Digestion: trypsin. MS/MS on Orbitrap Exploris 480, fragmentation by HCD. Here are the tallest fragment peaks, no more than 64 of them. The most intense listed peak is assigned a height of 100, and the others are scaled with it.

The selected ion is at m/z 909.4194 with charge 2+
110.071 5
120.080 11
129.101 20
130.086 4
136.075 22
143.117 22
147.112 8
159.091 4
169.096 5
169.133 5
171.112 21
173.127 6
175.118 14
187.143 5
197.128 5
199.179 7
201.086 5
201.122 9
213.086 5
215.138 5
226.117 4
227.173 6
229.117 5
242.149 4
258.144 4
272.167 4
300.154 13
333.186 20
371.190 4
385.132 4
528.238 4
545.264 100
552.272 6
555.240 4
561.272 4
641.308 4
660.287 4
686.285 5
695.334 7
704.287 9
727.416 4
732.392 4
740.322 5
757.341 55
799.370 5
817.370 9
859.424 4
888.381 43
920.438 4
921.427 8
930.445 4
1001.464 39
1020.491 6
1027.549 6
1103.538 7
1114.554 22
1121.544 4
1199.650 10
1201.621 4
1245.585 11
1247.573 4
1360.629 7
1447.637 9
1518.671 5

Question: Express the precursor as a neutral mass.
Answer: 1816.824 Da = 2 × (m/z − 1.00728).

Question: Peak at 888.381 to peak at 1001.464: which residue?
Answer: The gap is 113.083, which matches leucine or isoleucine (L/I), residue mass 113.084.

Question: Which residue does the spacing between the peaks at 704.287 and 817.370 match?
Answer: Observed difference: 113.083. Matching residue: leucine or isoleucine (L/I). Residue mass: 113.084.

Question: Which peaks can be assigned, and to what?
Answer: y1+ (175.118); y3+ (333.186); y5+ (545.264); y6+ (660.287); y7+ (757.341); y8+ (888.381); y9+ (1001.464); y10+ (1114.554); y11+ (1245.585); y13+ (1447.637); y14+ (1518.671); b2+ (171.112); b3+ (300.154); b4+ (371.190); b7+ (704.287); b8+ (817.370); b9+ (930.445); y5-NH3+ (528.238); y7-NH3+ (740.322); b6-H2O+ (555.240); a2+ (143.117); int. LL-CO (199.179); int. EA (201.086); int. PD (213.086); int. LL (227.173)

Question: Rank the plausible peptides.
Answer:
1. GIEASDMLLMPDPDSAR (0.99)

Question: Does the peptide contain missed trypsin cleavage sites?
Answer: Missed cleavages: none.

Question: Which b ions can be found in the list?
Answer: b2, b3, b4, b7, b8 and b9.

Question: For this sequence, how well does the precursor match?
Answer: The computed m/z is 909.4240; the error is therefore -5.1 ppm.

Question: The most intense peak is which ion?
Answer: At m/z 545.264 the ion is y5+, which denotes the last 5 residues (PDSAR), charge 1+.